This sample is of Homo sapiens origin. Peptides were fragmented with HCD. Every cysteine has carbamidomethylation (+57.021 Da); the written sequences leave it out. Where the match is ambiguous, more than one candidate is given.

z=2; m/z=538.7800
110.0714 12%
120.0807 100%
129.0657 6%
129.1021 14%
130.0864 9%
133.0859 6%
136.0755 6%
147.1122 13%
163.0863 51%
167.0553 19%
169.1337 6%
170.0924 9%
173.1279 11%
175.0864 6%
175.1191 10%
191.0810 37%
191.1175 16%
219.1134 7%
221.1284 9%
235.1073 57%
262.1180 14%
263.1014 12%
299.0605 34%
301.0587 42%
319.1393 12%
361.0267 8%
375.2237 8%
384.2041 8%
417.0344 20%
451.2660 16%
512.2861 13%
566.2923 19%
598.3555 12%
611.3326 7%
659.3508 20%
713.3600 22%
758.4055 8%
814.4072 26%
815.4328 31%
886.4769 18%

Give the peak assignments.
147.1122 [y1 +K] | 375.2237 [y3 +VE] | 512.2861 [y4 +H] | 659.3508 [y5 +F] | 815.4328 [y7 +GV] | 886.4769 [y8 +A] | 191.0810 [b1 +[+43.0058]-F] | 262.1180 [b2 +A] | 319.1393 [b3 +G] | 129.1021 [y1-H2O] | 130.0864 [y1-NH3] | 163.0863 [a1] | 129.0657 [AG internal] | 384.2041 [VFH internal] | 110.0714 [imm H] | 120.0807 [imm F]

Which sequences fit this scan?
[+43.0058]-FAGVFHVEK
Conf.: 0.99

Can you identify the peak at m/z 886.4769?
Peak m/z 886.4769 -> y8: the last 8 residues (AGVFHVEK), charge 1+.